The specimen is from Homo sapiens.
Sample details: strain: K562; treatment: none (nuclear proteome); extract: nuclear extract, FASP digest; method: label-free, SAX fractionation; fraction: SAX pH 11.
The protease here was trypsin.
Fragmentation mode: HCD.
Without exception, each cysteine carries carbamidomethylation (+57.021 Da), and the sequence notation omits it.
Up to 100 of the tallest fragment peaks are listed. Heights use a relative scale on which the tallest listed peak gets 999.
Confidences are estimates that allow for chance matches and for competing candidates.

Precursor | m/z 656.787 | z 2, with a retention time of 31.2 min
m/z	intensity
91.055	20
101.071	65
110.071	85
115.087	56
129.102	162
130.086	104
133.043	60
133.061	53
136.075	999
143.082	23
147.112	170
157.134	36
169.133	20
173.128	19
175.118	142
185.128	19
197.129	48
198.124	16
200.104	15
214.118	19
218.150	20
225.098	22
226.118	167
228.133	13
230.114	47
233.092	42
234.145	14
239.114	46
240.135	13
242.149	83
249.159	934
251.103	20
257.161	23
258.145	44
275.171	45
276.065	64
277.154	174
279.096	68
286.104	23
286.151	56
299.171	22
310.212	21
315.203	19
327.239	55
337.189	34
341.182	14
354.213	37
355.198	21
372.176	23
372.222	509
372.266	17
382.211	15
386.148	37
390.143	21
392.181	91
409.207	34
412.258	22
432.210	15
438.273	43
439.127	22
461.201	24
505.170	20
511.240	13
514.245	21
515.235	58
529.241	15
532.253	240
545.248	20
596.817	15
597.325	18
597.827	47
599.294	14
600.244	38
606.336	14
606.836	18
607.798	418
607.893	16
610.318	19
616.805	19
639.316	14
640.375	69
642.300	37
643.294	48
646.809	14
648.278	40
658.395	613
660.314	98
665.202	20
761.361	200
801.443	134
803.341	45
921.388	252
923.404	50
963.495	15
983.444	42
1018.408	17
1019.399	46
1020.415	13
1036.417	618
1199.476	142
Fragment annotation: 101.071: immonium Q; 129.102: y1-H2O; 130.086: y1-NH3; 133.043: immonium C(cam); 136.075: immonium Y; 147.112: y1; 198.124: internal PQ-CO; 226.118: internal PQ; 230.114: internal TQ; 249.159: a2; 251.103: internal YD-CO; 257.161: y2-H2O; 258.145: y2-NH3; 275.171: y2; 276.065: internal DC; 277.154: b2; 279.096: internal YD; 354.213: y3-H2O; 355.198: y3-NH3; 372.176: y6-H2O(2+); 372.222: y3; 386.148: internal QCP; 390.143: internal CTQ; 392.181: b3; 439.127: internal YDC; 461.201: y7(2+); 505.170: internal DCTQ; 514.245: y4-H2O; 515.235: y4-NH3; 532.253: y4; 600.244: y9(2+); 643.294: y5-NH3; 648.278: p-NH3(2+); 660.314: y5; 761.361: y6; 921.388: y7; 1018.408: y8-H2O; 1019.399: y8-NH3; 1036.417: y8; 1199.476: y9
First choice: IYDCTQCPQK
ID confidence: 0.99
PTMs: only the fixed ones
Calculated mass: 1311.5588 Da
Matched intensity: 67%
Cleavages seen: 9 of 9
Protein's organism: Homo sapiens
Precursor neutral mass: 1311.559 Da
Order not fixed by the main ion series: none